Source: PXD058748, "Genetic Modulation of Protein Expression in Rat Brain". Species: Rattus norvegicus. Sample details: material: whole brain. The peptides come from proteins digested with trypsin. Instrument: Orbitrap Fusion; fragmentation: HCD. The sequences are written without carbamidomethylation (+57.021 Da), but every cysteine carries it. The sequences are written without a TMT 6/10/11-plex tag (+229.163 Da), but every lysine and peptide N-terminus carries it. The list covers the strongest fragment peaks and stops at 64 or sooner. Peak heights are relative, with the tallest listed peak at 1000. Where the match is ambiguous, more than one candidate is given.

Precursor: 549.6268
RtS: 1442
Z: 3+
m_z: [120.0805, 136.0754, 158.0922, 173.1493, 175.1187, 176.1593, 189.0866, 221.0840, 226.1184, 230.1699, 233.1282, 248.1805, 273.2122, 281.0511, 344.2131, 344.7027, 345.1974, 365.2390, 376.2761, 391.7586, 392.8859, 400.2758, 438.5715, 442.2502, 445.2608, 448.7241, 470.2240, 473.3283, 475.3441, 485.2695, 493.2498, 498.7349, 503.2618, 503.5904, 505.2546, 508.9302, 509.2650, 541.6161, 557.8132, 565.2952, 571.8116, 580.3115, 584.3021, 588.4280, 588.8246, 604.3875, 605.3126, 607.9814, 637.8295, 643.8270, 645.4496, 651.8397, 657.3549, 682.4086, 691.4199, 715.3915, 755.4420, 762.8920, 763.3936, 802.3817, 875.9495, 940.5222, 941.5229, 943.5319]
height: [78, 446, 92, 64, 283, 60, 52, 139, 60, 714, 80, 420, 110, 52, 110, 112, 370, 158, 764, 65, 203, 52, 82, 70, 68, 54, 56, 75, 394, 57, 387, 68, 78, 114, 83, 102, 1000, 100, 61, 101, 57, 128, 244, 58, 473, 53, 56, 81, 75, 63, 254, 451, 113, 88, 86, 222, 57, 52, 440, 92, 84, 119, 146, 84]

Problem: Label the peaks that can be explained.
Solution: {"175.1187": "y(1) +R", "505.2546": "y(4) +CIG", "715.3915": "y(6) +PL", "345.1974": "b(1) +D", "442.2502": "b(2) +P", "605.3126": "b(3) +Y", "571.8116": "b(8)^2", "158.0922": "y(1)-NH3", "136.0754": "imm(Y)", "230.1699": "cleaved tag"}

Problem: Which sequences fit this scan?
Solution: DPYGNRPLCIGR
Conf.: very strong

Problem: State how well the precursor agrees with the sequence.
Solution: Against the calculated m/z of 549.6260, the error is +1.5 ppm.

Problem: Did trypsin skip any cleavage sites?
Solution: No missed cleavages.

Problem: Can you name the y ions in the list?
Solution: y1, y4 and y6.